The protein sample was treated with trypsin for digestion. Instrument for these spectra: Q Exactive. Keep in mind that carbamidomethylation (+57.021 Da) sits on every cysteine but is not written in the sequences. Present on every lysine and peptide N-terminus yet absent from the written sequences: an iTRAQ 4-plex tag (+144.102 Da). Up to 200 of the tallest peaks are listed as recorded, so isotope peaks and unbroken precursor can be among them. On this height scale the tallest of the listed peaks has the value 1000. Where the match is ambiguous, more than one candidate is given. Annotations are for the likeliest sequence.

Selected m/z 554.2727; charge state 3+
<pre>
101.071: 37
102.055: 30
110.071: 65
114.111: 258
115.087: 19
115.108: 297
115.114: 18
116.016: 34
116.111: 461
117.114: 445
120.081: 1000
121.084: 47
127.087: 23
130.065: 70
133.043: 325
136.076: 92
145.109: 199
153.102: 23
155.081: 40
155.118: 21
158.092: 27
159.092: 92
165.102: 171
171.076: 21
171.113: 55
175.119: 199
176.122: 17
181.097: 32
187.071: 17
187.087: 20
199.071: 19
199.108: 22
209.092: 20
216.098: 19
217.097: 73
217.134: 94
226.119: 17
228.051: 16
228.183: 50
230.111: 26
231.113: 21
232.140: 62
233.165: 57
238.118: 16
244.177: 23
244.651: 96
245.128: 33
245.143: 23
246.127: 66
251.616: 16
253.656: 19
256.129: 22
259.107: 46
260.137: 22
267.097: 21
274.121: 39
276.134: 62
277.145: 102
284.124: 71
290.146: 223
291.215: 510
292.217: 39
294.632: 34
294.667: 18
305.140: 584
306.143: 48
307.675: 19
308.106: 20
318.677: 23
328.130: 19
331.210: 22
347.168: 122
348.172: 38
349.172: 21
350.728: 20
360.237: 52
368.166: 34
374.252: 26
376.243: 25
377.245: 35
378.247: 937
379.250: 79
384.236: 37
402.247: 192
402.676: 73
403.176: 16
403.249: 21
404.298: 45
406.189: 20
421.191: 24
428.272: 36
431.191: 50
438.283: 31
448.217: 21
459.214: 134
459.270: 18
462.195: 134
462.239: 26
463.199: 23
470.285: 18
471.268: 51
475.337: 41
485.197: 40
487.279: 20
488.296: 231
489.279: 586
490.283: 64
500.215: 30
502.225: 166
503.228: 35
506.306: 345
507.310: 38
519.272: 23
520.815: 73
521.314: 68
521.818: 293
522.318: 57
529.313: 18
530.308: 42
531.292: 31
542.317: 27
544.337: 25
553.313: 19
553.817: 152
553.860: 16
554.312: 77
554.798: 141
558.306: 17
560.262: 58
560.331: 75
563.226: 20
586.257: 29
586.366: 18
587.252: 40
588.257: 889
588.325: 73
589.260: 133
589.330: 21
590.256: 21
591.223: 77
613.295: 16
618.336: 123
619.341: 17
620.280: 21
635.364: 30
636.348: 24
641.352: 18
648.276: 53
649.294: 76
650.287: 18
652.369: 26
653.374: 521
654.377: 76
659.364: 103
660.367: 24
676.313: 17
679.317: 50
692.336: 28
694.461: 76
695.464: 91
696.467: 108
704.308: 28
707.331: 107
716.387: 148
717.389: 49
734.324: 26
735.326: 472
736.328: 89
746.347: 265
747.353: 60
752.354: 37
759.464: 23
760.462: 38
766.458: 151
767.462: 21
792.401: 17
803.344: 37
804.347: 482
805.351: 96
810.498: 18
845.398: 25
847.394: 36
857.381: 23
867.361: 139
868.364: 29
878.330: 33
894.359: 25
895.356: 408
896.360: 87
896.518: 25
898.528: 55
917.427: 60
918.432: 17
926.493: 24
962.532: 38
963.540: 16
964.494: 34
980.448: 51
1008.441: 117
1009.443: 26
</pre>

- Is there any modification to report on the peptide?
  No, there is none to report.

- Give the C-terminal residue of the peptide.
  K, lysine.

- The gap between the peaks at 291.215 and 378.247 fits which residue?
  Spacing 87.032 -> serine (S), residue mass 87.032.

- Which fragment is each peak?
  101.071 -> Q immonium | 102.055 -> E immonium | 114.111 -> tag reporter | 115.108 -> tag reporter | 115.114 -> tag reporter | 116.111 -> tag reporter | 117.114 -> tag reporter | 120.081 -> F immonium | 121.084 -> F immonium isotope | 127.087 -> int PG-CO | 133.043 -> C(cam) immonium | 145.109 -> whole tag | 155.081 -> int PG | 187.071 -> int GE | 216.098 -> int QS | 244.651 -> y3-H2O²⁺ | 245.143 -> y3-NH3²⁺ | 246.127 -> int CL-CO | 253.656 -> y3²⁺ | 274.121 -> int CL | 276.134 -> int FQ | 277.145 -> a1 | 284.124 -> int PGE | 291.215 -> y1 | 292.217 -> y1 isotope | 305.140 -> b1 | 306.143 -> b1 isotope | 308.106 -> int FC | 318.677 -> y4-NH3²⁺ | 360.237 -> y2-H2O | 378.247 -> y2 | 379.250 -> y2 isotope | 421.191 -> int FCL | 431.191 -> int PGEF | 459.214 -> b3 | 488.296 -> y3-H2O | 489.279 -> y3-NH3 | 490.283 -> y3-NH3 isotope | 506.306 -> y3 | 507.310 -> y3 isotope | 560.262 -> a4 | 588.257 -> b4 | 589.260 -> b4 isotope | 591.223 -> int PGEFC | 635.364 -> y4-H2O | 636.348 -> y4-NH3 | 653.374 -> y4 | 654.377 -> y4 isotope | 704.308 -> int PGEFCL | 707.331 -> a5 | 735.326 -> b5 | 736.328 -> b5 isotope | 766.458 -> y5 | 767.462 -> y5 isotope | 867.361 -> a6 | 868.364 -> a6 isotope | 895.356 -> b6 | 896.360 -> b6 isotope | 926.493 -> y6 | 980.448 -> a7 | 1008.441 -> b7 | 1009.443 -> b7 isotope

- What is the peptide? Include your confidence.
  - CPGEFCLFQSK [0.99]

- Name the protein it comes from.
  Lactotransferrin (Ltf, P08071), residues 643 to 653.